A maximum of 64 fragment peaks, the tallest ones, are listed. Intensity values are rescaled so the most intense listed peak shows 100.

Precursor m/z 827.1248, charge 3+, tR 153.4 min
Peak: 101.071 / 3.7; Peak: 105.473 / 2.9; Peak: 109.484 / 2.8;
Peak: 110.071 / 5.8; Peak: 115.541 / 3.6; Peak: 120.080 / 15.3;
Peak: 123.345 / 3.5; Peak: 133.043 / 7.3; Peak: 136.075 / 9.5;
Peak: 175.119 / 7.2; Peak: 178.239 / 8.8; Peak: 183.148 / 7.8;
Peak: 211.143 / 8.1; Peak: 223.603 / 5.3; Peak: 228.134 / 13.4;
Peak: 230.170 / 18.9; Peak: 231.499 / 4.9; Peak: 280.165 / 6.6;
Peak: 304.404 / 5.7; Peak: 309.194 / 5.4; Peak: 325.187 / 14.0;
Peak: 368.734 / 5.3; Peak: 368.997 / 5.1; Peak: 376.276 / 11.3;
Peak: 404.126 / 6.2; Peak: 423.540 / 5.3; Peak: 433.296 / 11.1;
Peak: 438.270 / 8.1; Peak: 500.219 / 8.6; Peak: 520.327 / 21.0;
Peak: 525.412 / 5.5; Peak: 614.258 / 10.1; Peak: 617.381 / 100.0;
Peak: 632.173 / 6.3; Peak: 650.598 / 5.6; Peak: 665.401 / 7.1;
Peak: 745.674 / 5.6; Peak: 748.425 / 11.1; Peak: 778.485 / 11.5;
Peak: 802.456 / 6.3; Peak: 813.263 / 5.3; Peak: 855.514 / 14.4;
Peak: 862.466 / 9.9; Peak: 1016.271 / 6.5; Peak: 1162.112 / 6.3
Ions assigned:
  376.276 y_1 +K(tmt)
  433.296 y_2 +G
  520.327 y_3 +S
  617.381 y_4 +P
  309.194 y_4^2
  748.425 y_5 +M
  862.466 y_6 +N
  228.134 b_2 +LN
  438.270 b_4 +LP
  665.401 b_6 +IN
  778.485 b_7 +I
  183.148 internal LP-28
  211.143 internal LP
  325.187 internal NLP
  404.126 internal C(cam)EN
  500.219 internal PLC(cam)E
  614.258 internal PLC(cam)EN
  133.043 imm. C(cam)
  230.170 whole tag
ID: LNLPINIVGLAPLC(cam)ENMPSGK(tmt) (98%)
Elemental formula: C107[13C]4H188N27[15N]O31S2; Theoretical neutral mass: 2478.3541 Da; Error: -0.6 ppm; Cleavages seen: 10 of 20; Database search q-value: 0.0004; Neutral mass: 2478.353 Da; Order taken from the database: L1-N2, L3-P4, I5-N6, V8-E15

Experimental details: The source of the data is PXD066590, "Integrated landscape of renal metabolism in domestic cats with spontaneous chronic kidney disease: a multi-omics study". The specimen is from Felis catus. Recorded for this sample: material: kidney medulla. Proteolytic enzyme: trypsin. Instrument: Orbitrap Fusion Lumos.